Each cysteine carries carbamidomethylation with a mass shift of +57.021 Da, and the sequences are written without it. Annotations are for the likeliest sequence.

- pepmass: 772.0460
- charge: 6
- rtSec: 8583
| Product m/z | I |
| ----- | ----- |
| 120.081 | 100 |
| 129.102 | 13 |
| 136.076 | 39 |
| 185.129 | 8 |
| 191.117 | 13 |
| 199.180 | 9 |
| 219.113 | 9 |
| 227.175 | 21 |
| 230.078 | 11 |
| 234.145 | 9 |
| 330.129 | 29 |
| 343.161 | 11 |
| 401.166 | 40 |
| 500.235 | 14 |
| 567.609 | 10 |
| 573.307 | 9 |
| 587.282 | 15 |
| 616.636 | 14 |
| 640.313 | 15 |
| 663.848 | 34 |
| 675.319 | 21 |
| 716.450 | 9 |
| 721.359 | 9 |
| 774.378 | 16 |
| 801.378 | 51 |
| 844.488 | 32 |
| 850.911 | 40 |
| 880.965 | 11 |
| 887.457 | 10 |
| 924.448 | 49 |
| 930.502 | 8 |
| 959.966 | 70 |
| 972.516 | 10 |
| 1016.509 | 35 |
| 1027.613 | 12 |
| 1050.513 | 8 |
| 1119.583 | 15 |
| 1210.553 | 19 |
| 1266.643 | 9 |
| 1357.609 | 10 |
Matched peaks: 120.081 = F immonium, 136.076 = Y immonium, 185.129 = internal LA, 191.117 = internal AF-CO, 199.180 = internal LL-CO, 219.113 = internal AF, 227.175 = internal LL, 230.078 = internal DN, 343.161 = internal LDN, 567.609 = y_13(3+), 587.282 = b_5-H2O, 616.636 = y_14(3+), 640.313 = y_15(3+), 663.848 = y_10(2+), 721.359 = y_11(2+), 801.378 = y_12(2+), 850.911 = y_13(2+), 924.448 = y_14(2+), 959.966 = y_15(2+), 1016.509 = y_16(2+)
Interpretation: EKM(+15.99)TVLQNYFEQNRDEVLDNLLAFVCDIRPEIHENYR
Confidence in the match: 60%

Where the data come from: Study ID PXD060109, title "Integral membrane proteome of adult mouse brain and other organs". Material from Mus musculus was analysed. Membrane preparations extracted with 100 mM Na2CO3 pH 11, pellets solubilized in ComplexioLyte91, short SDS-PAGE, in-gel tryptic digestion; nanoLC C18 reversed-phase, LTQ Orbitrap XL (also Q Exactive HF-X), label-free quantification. The sample: genotype: wild type; material: kidney; extract: integral membrane fraction (carbonate-extracted); time: adult. Digestion of the proteins employed trypsin.